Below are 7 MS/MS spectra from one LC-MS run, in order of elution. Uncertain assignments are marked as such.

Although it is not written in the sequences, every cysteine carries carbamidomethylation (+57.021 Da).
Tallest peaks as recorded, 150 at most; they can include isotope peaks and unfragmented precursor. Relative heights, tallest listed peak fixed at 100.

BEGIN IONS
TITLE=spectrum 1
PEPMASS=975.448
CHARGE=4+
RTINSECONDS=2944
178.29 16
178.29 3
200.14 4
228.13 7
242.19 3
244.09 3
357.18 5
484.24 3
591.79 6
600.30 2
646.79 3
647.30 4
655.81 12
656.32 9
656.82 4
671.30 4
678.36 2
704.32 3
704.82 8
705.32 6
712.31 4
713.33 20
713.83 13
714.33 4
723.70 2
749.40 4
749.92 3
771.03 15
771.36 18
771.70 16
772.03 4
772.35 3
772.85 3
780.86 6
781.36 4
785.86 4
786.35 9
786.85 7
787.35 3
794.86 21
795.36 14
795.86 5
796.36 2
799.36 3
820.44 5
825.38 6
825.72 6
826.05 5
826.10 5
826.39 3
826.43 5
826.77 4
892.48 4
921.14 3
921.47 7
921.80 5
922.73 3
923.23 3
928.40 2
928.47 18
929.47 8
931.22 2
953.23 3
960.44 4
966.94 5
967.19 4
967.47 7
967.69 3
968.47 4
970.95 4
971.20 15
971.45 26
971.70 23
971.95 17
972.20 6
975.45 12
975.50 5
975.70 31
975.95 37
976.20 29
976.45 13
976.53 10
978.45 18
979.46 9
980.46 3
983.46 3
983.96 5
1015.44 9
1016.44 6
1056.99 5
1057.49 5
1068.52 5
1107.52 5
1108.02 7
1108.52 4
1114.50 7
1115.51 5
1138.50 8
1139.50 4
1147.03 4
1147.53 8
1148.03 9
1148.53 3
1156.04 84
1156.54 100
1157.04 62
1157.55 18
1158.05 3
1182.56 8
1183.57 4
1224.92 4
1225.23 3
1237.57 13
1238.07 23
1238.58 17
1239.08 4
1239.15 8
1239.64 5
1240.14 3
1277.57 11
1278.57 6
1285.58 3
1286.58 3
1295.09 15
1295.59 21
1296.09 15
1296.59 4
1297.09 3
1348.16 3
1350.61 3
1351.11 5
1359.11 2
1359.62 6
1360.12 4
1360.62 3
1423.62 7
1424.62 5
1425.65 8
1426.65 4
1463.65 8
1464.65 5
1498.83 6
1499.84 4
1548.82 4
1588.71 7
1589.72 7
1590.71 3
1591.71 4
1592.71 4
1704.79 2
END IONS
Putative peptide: INELAHAAM(ox)TNQDYPTFNFLQWYVSEQHEEEK
Conf.: 0.99
Intensity explained: 79%
Backbone bonds with an ion: 23 of 31
Marked peaks: 1156.54 (y18^2+ 13C), 1156.04 (y18^2+), 1157.04 (y18^2+ 13C2), 975.95 (precursor^4+ 13C2), 975.70 (precursor^4+ 13C), 976.20 (precursor^4+ 13C3), 971.45 (precursor-17^4+ 13C), 971.70 (precursor-17^4+ 13C2), 1238.07 (y19^2+ 13C), 1295.59 (y20^2+ 13C), 794.86 (b14^2+), 713.33 (b13^2+), 1157.55 (y18^2+ 13C3), 771.36 (y18^3+ 13C), 971.95 (precursor-17^4+ 13C3), 1238.58 (y19^2+ 13C2), 771.70 (y18^3+ 13C2), 771.03 (y18^3+), 1296.09 (y20^2+ 13C2), 971.20 (precursor-17^4+), 1295.09 (y20^2+), 795.36 (b14^2+ 13C), 1237.57 (y19^2+), 713.83 (b13^2+ 13C), 655.81 (b12^2+), 975.45 (precursor^4+), 1277.57 (y10), 1015.44 (y8), 656.32 (b12^2+ 13C), 1148.03 (y18-17^2+ 13C), 786.35 (b14-17^2+), 704.82 (b13-17^2+), 1147.53 (y18-17^2+), 1463.65 (y11), 1182.56 (b11), 1425.65 (b13), 786.85 (b14-17^2+ 13C), 1589.72 (b14 13C), 228.13 (b2), 1114.50 (y9), 967.47 (b9), 1108.02 (y17^2+ 13C), 1588.71 (b14), 825.72 (y19^3+ 13C), 1359.62 (y21^2+ 13C), 705.32 (b13-17^2+ 13C), 1278.57 (y10 13C), 591.79 (b11^2+), 825.38 (y19^3+), 1016.44 (y8 13C), 820.44 (b8), 795.86 (b14^2+ 13C2), 1464.65 (y11 13C), 1057.49 (y16^2+ 13C), 826.05 (y19^3+ 13C2), 357.18 (b3), 1107.52 (y17^2+), 983.96 (y15^2+ 13C), 1115.51 (y9 13C), 1056.99 (y16^2+), 1068.52 (b10), 1360.12 (y21^2+ 13C2), 772.03 (y18^3+ 13C3), 1108.52 (y17^2+ 13C2), 1147.03 (y18-18^2+), 200.14 (a2), 1239.08 (y19^2+ 13C3), 970.95 (precursor-18^4+), 1591.71 (y12), 656.82 (b12^2+ 13C2), 1296.59 (y20^2+ 13C3), 1592.71 (y12 13C), 968.47 (b9 13C), 1426.65 (b13 13C), 671.30 (y5), 714.33 (b13^2+ 13C2), 647.30 (b12-17^2+), 785.86 (b14-18^2+), 1183.57 (b11 13C), 749.40 (b7), 983.46 (y15^2+), 244.09 (internal NE), 799.36 (y6), 704.32 (b13-18^2+), 1286.58 (y20-17^2+), 787.35 (b14-17^2+ 13C2), 826.39 (y19^3+ 13C3), 1360.62 (y21^2+ 13C3), 1148.53 (y18-17^2+ 13C2), 1590.71 (b14 13C2), 484.24 (b9^2+), 1359.11 (y21^2+), 796.36 (b14^2+ 13C3), 678.36 (b6), 1704.79 (y13), 928.40 (y7)

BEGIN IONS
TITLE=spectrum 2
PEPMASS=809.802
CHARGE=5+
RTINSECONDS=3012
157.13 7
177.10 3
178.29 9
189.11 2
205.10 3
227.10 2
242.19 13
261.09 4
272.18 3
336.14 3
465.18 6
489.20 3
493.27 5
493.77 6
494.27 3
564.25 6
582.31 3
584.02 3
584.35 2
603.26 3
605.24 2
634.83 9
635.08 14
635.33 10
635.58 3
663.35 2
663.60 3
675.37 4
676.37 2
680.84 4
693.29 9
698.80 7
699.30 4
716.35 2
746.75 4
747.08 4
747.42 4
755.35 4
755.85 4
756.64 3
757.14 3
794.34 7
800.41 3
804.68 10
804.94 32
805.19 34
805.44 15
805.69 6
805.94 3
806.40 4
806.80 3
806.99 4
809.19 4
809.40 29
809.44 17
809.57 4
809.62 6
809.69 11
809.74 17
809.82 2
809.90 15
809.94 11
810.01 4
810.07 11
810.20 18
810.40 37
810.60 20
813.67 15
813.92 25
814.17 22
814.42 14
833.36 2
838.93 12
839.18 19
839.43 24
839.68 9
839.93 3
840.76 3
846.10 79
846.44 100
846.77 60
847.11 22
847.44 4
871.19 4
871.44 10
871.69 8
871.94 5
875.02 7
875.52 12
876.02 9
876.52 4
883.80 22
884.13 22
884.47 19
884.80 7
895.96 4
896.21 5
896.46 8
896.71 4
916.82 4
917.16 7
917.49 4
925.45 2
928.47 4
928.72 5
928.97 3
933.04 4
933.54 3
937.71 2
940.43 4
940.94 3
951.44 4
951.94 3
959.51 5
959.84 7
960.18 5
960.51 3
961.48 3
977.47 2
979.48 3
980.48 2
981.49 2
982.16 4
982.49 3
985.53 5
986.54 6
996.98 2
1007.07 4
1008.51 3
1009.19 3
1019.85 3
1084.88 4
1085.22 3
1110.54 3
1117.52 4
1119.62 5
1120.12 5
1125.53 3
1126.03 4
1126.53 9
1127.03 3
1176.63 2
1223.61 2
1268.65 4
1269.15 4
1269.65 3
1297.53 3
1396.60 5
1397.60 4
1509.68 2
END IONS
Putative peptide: GFMEVETPM(ox)MQVIPGGAAARPFITHHNALDLDMYLR
Conf.: 0.45
Runners-up: GFMEVETPMM(ox)QVIPGGAAARPFITHHNALDLDMYLR (prob. 0.40)
Marked peaks for the first candidate: 846.44 (y23^3+ 13C), 846.10 (y23^3+), 846.77 (y23^3+ 13C2), 884.13 (y24^3+ 13C), 883.80 (y24^3+), 847.11 (y23^3+ 13C3), 884.47 (y24^3+ 13C2), 693.29 (b6), 959.84 (y26^3+ 13C), 884.80 (y24^3+ 13C3), 917.16 (y25^3+ 13C), 794.34 (b7), 564.25 (b5), 465.18 (b4), 959.51 (y26^3+), 960.18 (y26^3+ 13C2), 1396.60 (b12), 916.82 (y25^3+), 917.49 (y25^3+ 13C2), 1268.65 (y23^2+), 1397.60 (b12 13C), 806.40 (precursor-17^5+), 680.84 (y11^2+), 1269.15 (y23^2+ 13C), 177.10 (a2), 979.48 (b27^3+), 336.14 (b3), 960.51 (y26^3+ 13C3), 1297.53 (b11), 489.20 (internal MEVE), 582.31 (y4), 1269.65 (y23^2+ 13C2), 603.26 (internal PM(ox)MQV), 205.10 (b2), 1509.68 (b13), 716.35 (internal PM(ox)MQVI), 1223.61 (y10), 925.45 (y7)

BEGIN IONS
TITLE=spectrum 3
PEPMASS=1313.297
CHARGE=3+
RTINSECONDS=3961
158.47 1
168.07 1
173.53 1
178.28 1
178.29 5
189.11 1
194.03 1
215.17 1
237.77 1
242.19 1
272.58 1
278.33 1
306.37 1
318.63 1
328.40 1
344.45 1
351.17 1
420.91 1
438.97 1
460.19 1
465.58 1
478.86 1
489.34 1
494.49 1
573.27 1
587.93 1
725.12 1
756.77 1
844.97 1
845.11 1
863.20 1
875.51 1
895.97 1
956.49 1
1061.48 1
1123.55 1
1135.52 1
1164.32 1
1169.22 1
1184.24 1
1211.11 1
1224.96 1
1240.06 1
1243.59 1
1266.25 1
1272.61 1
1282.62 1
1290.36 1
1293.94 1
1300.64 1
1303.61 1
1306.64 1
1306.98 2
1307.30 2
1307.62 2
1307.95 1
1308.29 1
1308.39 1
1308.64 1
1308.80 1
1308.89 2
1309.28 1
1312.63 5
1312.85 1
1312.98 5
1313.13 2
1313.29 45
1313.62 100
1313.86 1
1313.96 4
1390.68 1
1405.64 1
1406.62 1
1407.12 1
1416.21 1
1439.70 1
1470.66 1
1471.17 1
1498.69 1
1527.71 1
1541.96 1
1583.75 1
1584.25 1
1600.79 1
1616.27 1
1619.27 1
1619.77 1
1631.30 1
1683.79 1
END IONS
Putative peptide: MGAEAIQALLKSMDLEQECEQLREELNETNSETK
Conf.: 0.60
Marked peaks: 1313.62 (precursor^3+ 13C), 1313.29 (precursor^3+), 1313.96 (precursor^3+ 13C2), 1307.62 (precursor-17^3+), 1406.62 (y23^2+), 1470.66 (y24^2+), 1619.77 (y27^2+ 13C), 1240.06 (y20^2+), 1407.12 (y23^2+ 13C), 1583.75 (y26^2+), 1307.95 (precursor-17^3+ 13C), 1619.27 (y27^2+), 1584.25 (y26^2+ 13C), 460.19 (b5), 1471.17 (y24^2+ 13C), 573.27 (b6), 189.11 (y3^2+)

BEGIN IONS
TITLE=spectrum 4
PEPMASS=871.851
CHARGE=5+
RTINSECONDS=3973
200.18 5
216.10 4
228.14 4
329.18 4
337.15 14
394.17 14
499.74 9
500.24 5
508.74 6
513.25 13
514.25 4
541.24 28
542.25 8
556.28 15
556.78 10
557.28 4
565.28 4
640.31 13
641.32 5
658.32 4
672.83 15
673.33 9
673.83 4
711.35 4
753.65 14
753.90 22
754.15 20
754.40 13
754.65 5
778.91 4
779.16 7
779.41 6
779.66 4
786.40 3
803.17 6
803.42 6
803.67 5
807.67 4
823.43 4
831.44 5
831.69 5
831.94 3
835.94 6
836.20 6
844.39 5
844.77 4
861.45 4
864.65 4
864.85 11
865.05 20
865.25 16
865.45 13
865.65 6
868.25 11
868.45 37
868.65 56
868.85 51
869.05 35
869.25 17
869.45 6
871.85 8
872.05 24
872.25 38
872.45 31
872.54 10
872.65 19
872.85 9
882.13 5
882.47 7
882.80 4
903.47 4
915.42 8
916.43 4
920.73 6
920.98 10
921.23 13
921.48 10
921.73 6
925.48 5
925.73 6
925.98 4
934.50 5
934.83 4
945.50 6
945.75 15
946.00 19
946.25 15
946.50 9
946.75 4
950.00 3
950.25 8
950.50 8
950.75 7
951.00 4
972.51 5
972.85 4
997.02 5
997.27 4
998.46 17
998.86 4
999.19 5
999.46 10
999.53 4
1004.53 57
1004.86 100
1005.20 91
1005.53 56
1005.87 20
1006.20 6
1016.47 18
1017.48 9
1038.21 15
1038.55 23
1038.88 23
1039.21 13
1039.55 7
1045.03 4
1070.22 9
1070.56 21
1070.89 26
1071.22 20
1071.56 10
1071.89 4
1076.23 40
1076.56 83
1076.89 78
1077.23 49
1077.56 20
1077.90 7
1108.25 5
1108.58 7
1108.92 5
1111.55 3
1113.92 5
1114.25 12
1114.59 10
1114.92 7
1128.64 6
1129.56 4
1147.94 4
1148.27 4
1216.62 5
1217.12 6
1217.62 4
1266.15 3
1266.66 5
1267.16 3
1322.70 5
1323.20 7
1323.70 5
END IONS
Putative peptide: EPQGFVADATINTPNGVLVASGKHEDMYTAINELINKLER
Conf.: 0.90
Intensity explained: 61%
Backbone bonds with an ion: 12 of 39
Marked peaks: 1004.86 (y27^3+ 13C), 1005.20 (y27^3+ 13C2), 1076.56 (y29^3+ 13C), 1076.89 (y29^3+ 13C2), 1004.53 (y27^3+), 1005.53 (y27^3+ 13C3), 868.65 (precursor-17^5+ 13C), 868.85 (precursor-17^5+ 13C2), 1077.23 (y29^3+ 13C3), 1076.23 (y29^3+), 872.25 (precursor^5+ 13C2), 868.45 (precursor-17^5+), 869.05 (precursor-17^5+ 13C3), 872.45 (precursor^5+ 13C3), 541.24 (b5-18), 872.05 (precursor^5+ 13C), 1038.55 (y28^3+ 13C), 1038.88 (y28^3+ 13C2), 1016.47 (b10), 998.46 (b10-18), 1038.21 (y28^3+), 394.17 (b4-18), 337.15 (b3-18), 640.31 (b6-18), 1039.21 (y28^3+ 13C3), 1114.25 (y30^3+ 13C), 868.25 (precursor-18^5+), 1114.59 (y30^3+ 13C2), 999.46 (b10-18 13C), 1017.48 (b10 13C), 915.42 (b9), 542.25 (b5-18 13C), 871.85 (precursor^5+), 1114.92 (y30^3+ 13C3), 1323.20 (y23^2+ 13C), 882.47 (y23^3+ 13C), 1217.12 (y21^2+ 13C), 1128.64 (y9), 1266.66 (y22^2+ 13C), 844.39 (b8), 882.13 (y23^3+), 641.32 (b6-18 13C), 1323.70 (y23^2+ 13C2), 1216.62 (y21^2+), 1322.70 (y23^2+), 1113.92 (y30^3+), 882.80 (y23^3+ 13C2), 711.35 (b7-18), 1129.56 (b11), 903.47 (y15-17^2+), 916.43 (b9 13C), 1217.62 (y21^2+ 13C2), 216.10 (internal ASG), 1045.03 (y17^2+), 658.32 (b6), 329.18 (internal TIN), 1111.55 (b11-18), 1266.15 (y22^2+), 1267.16 (y22^2+ 13C2)

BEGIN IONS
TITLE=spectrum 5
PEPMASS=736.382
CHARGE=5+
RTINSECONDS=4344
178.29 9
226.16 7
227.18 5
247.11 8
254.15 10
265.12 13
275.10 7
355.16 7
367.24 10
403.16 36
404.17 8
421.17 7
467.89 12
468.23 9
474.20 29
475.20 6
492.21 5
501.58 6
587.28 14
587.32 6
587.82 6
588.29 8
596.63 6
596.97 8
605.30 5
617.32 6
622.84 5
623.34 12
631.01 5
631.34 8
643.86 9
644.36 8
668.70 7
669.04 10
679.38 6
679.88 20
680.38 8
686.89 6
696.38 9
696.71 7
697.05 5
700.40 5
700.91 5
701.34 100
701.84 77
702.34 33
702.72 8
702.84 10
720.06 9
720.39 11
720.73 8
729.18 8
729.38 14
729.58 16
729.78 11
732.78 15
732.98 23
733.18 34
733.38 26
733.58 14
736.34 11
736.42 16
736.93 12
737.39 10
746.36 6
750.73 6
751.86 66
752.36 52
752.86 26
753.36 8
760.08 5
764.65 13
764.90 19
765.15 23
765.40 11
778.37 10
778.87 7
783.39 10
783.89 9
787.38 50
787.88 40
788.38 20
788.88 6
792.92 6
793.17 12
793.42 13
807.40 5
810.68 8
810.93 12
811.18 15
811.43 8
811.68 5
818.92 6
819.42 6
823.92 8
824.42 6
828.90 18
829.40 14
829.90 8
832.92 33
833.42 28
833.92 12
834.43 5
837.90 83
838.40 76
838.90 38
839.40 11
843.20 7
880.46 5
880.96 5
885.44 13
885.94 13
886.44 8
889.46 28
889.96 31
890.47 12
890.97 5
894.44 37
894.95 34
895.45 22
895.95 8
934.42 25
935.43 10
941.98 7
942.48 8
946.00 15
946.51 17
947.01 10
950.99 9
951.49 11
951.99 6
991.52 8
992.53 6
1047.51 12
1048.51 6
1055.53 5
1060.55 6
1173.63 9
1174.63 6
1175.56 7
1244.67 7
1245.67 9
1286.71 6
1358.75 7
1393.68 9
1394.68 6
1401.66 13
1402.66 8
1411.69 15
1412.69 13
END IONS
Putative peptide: EYQAIEQLAEHVPGVLLLTATPEQLGMESHFAR
Conf.: 0.99
Intensity explained: 75%
Backbone bonds with an ion: 17 of 32
Marked peaks: 701.34 (y12^2+), 837.90 (y15^2+), 701.84 (y12^2+ 13C), 838.40 (y15^2+ 13C), 751.86 (y13^2+), 752.36 (y13^2+ 13C), 787.38 (y14^2+), 787.88 (y14^2+ 13C), 838.90 (y15^2+ 13C2), 894.44 (y16^2+), 403.16 (b3-18), 733.18 (precursor-17^5+ 13C), 894.95 (y16^2+ 13C), 702.34 (y12^2+ 13C2), 832.92 (b15^2+), 889.96 (b16^2+ 13C), 474.20 (b4-18), 833.42 (b15^2+ 13C), 889.46 (b16^2+), 733.38 (precursor-17^5+ 13C2), 752.86 (y13^2+ 13C2), 934.42 (y8), 732.98 (precursor-17^5+), 895.45 (y16^2+ 13C2), 788.38 (y14^2+ 13C2), 828.90 (y15-18^2+), 946.51 (b17^2+ 13C), 732.78 (precursor-18^5+), 1411.69 (b12), 946.00 (b17^2+), 733.58 (precursor-17^5+ 13C3), 829.40 (y15-18^2+ 13C), 587.28 (b5-18), 1401.66 (y12), 885.94 (y16-18^2+ 13C), 1412.69 (b12 13C), 885.44 (y16-18^2+), 265.12 (a2), 890.47 (b16^2+ 13C2), 833.92 (b15^2+ 13C2), 1047.51 (y9), 467.89 (y12^3+), 839.40 (y15^2+ 13C3), 951.49 (y17^2+ 13C), 935.43 (y8 13C), 254.15 (internal VPG), 947.01 (b17^2+ 13C2), 702.84 (y12^2+ 13C3), 783.39 (b14^2+), 367.24 (internal PGVL), 778.37 (y14-18^2+), 950.99 (y17^2+), 468.23 (y12^3+ 13C), 783.89 (b14^2+ 13C), 1393.68 (b12-18), 1402.66 (y12 13C), 895.95 (y16^2+ 13C3), 886.44 (y16-18^2+ 13C2), 829.90 (y15-18^2+ 13C2), 404.17 (b3-18 13C), 753.36 (y13^2+ 13C3), 942.48 (y17-18^2+ 13C), 588.29 (b5-18 13C), 596.97 (y16^3+ 13C), 823.92 (b15-18^2+), 355.16 (internal PEQ), 421.17 (b3), 778.87 (y14-18^2+ 13C), 941.98 (y17-18^2+), 275.10 (b2-18), 1175.56 (b10), 788.88 (y14^2+ 13C3), 475.20 (b4-18 13C), 1048.51 (y9 13C), 501.58 (y13^3+), 746.36 (y6), 1394.68 (b12-18 13C), 617.32 (y5), 824.42 (b15-18^2+ 13C), 951.99 (y17^2+ 13C2), 596.63 (y16^3+), 880.46 (b16-18^2+), 890.97 (b16^2+ 13C3), 834.43 (b15^2+ 13C3), 492.21 (b4), 880.96 (b16-18^2+ 13C), 605.30 (b5), 227.18 (internal LL)

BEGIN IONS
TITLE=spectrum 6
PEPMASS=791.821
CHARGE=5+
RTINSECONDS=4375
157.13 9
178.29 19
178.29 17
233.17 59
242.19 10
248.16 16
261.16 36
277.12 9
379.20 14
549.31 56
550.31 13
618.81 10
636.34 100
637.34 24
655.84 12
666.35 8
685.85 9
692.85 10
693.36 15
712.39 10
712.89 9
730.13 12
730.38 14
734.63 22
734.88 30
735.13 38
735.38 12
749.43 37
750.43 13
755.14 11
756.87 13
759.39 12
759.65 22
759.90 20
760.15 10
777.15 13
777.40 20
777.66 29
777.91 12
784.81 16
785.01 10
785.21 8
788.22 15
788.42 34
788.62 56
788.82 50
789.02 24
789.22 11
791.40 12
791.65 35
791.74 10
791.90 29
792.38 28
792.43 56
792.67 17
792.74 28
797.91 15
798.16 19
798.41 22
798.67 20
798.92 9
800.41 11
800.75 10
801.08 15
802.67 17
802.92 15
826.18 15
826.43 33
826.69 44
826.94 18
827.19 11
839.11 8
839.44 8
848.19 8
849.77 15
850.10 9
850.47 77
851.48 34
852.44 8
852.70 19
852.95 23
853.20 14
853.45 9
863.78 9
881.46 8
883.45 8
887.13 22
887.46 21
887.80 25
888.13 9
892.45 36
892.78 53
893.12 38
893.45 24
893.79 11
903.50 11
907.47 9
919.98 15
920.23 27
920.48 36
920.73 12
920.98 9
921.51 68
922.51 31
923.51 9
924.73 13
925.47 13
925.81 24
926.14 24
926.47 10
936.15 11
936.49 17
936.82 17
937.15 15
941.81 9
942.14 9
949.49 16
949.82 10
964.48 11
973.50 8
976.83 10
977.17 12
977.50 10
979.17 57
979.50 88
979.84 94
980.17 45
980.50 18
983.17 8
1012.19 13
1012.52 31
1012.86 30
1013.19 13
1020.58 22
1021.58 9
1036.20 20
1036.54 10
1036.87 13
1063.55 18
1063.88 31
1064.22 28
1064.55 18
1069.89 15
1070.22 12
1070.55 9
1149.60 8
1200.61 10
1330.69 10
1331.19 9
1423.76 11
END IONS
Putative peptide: LFSTGNHPIETLLPLYHLHAAGFEFEVATISGLMTK
Conf.: 0.90
Intensity explained: 44%
Backbone bonds with an ion: 13 of 35
Marked peaks: 636.34 (y6), 979.84 (b26^3+ 13C2), 979.50 (b26^3+ 13C), 850.47 (y8), 921.51 (y9), 233.17 (a2), 979.17 (b26^3+), 788.62 (precursor-17^5+ 13C), 549.31 (y5), 788.82 (precursor-17^5+ 13C2), 980.17 (b26^3+ 13C3), 749.43 (y7), 261.16 (b2), 851.48 (y8 13C), 788.42 (precursor-17^5+), 922.51 (y9 13C), 1012.52 (b27^3+ 13C), 1012.86 (b27^3+ 13C2), 887.80 (b24^3+ 13C2), 637.34 (y6 13C), 789.02 (precursor-17^5+ 13C3), 1020.58 (y10), 887.13 (b24^3+), 887.46 (b24^3+ 13C), 936.82 (b25^3+ 13C2), 936.49 (b25^3+ 13C), 248.16 (y2), 949.49 (b9-18), 937.15 (b25^3+ 13C3), 788.22 (precursor-18^5+), 379.20 (y3), 750.43 (y7 13C), 550.31 (y5 13C), 1012.19 (b27^3+), 1013.19 (b27^3+ 13C3), 655.84 (b12^2+), 936.15 (b25^3+), 1423.76 (b13), 903.50 (y9-18), 712.39 (b13^2+), 1021.58 (y10 13C), 888.13 (b24^3+ 13C3), 712.89 (b13^2+ 13C), 923.51 (y9 13C2)

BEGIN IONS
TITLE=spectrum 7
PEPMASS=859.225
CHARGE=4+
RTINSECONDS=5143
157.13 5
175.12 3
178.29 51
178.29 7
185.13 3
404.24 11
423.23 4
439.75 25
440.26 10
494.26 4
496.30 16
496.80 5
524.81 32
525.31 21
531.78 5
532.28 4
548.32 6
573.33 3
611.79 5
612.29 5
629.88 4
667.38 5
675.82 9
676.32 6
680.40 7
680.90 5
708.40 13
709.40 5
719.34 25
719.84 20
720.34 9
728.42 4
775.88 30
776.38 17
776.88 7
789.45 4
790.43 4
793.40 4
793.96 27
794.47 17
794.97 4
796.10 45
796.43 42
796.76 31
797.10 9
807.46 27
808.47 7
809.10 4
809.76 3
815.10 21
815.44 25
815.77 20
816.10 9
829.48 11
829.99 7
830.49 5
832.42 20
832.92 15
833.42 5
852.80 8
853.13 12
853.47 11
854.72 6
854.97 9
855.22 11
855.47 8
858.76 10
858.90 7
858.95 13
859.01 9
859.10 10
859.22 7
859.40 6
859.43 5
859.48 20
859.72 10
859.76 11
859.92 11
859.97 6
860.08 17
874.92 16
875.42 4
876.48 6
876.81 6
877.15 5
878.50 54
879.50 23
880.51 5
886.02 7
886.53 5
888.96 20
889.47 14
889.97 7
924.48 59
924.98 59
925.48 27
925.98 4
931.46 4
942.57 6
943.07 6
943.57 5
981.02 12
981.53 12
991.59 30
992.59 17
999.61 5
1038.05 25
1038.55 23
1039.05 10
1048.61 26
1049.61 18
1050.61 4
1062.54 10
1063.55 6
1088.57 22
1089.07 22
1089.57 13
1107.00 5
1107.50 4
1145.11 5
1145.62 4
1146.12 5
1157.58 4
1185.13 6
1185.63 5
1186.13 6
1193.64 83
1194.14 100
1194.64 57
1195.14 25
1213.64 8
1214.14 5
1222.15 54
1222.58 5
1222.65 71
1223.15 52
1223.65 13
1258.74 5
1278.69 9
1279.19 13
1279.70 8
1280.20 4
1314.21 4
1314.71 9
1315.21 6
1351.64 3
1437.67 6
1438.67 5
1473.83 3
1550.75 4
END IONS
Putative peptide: PAEPVTLVAIGPLTNIALLLSQCPECKPYIR
Conf.: 0.60
Runners-up: APEPVTLVAIGPLTNIALLLSQCPECKPYIR (prob. 0.15)
Marked peaks for the first candidate: 1194.14 (y20^2+ 13C), 1193.64 (y20^2+), 1222.65 (y21^2+ 13C), 924.98 (y15^2+ 13C), 924.48 (y15^2+), 1194.64 (y20^2+ 13C2), 1222.15 (y21^2+), 878.50 (b9), 1223.15 (y21^2+ 13C2), 796.10 (y20^3+), 796.43 (y20^3+ 13C), 796.76 (y20^3+ 13C2), 991.59 (b10), 775.88 (y12^2+), 807.46 (b8), 925.48 (y15^2+ 13C2), 1048.61 (b11), 815.44 (y21^3+ 13C), 1195.14 (y20^2+ 13C3), 719.34 (y11^2+), 1038.05 (y17^2+), 879.50 (b9 13C), 1038.55 (y17^2+ 13C), 1089.07 (y18^2+ 13C), 1088.57 (y18^2+), 815.10 (y21^3+), 888.96 (y14^2+), 815.77 (y21^3+ 13C2), 719.84 (y11^2+ 13C), 859.48 (precursor^4+ 13C), 832.42 (y13^2+), 1049.61 (b11 13C), 776.38 (y12^2+ 13C), 992.59 (b10 13C), 832.92 (y13^2+ 13C), 889.47 (y14^2+ 13C), 1223.65 (y21^2+ 13C3), 1089.57 (y18^2+ 13C2), 708.40 (b7), 1279.19 (y22^2+ 13C), 853.13 (y22^3+ 13C), 981.02 (y16^2+), 981.53 (y16^2+ 13C), 855.22 (precursor-17^4+ 13C), 853.47 (y22^3+ 13C2), 1062.54 (y8), 1039.05 (y17^2+ 13C2), 859.72 (precursor^4+ 13C2), 675.82 (y10^2+), 1278.69 (y22^2+), 854.97 (precursor-17^4+), 816.10 (y21^3+ 13C3), 1314.71 (y23^2+ 13C), 720.34 (y11^2+ 13C2), 797.10 (y20^3+ 13C3), 1279.70 (y22^2+ 13C2), 1213.64 (y21-17^2+), 852.80 (y22^3+), 855.47 (precursor-17^4+ 13C2), 889.97 (y14^2+ 13C2), 859.22 (precursor^4+), 680.40 (a7), 808.47 (b8 13C), 776.88 (y12^2+ 13C2), 859.97 (precursor^4+ 13C3), 1185.13 (y20-17^2+), 548.32 (y4), 1315.21 (y23^2+ 13C2), 876.48 (y23^3+), 854.72 (precursor-18^4+), 1186.13 (y20-17^2+ 13C2), 1063.55 (y8 13C), 1437.67 (y11), 676.32 (y10^2+ 13C), 876.81 (y23^3+ 13C), 1185.63 (y20-17^2+ 13C), 1222.58 (y9), 612.29 (y9^2+ 13C), 1145.11 (y19^2+), 531.78 (y8^2+), 833.42 (y13^2+ 13C2), 1214.14 (y21-17^2+ 13C), 611.79 (y9^2+), 709.40 (b7 13C), 877.15 (y23^3+ 13C2), 157.13 (internal AI-28), 1438.67 (y11 13C), 1258.74 (b13), 880.51 (b9 13C2), 1146.12 (y19^2+ 13C2), 1314.21 (y23^2+), 1280.20 (y22^2+ 13C3), 532.28 (y8^2+ 13C), 494.26 (b5), 1145.62 (y19^2+ 13C), 925.98 (y15^2+ 13C3), 789.45 (b8-18), 1050.61 (b11 13C2), 1550.75 (y12), 185.13 (internal AI), 1473.83 (b15), 175.12 (y1)

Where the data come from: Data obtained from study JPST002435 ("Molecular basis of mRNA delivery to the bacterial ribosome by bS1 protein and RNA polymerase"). Material from Escherichia coli was analysed. Conditions of this sample: fraction: peptide SEC fraction 5. The sample was digested using trypsin. Instrument and fragmentation method: Orbitrap Fusion Lumos, HCD.